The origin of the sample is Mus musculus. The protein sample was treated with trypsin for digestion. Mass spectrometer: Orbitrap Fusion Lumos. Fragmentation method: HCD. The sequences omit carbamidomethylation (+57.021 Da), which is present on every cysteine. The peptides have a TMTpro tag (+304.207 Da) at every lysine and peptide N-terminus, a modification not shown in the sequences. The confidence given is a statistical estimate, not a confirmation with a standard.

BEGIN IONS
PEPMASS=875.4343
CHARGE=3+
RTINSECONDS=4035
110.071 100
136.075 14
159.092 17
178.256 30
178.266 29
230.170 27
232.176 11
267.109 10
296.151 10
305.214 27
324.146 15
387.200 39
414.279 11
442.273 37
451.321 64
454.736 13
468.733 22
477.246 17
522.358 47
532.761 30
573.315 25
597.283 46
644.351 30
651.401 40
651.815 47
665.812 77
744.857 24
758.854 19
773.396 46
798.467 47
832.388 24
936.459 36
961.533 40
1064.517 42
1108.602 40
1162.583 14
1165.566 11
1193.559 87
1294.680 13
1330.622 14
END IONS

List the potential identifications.
HMAEYQEHWFYFEAK
Probability: 0.99

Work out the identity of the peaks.
110.071: imm H | 136.075: imm Y | 159.092: imm W | 267.109: EH internal | 296.151: HW-CO internal | 305.214: tag ion | 324.146: HW internal | 387.200: b4²⁺ | 414.279: a1 | 442.273: b1 | 451.321: y1 | 468.733: b5²⁺ | 522.358: y2 | 532.761: b6²⁺ | 573.315: b2 | 597.283: b7²⁺ | 644.351: b3 | 651.401: y3 | 665.812: b8²⁺ | 758.854: b9²⁺ | 773.396: b4 | 798.467: y4 | 832.388: b10²⁺ | 936.459: b5 | 961.533: y5 | 1064.517: b6 | 1108.602: y6 | 1165.566: a7 | 1193.559: b7 | 1294.680: y7 | 1330.622: b8

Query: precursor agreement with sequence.
The error is -0.2 ppm, given a calculated m/z of 875.4344.

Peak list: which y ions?
y1, y2, y3, y4, y5, y6 and y7.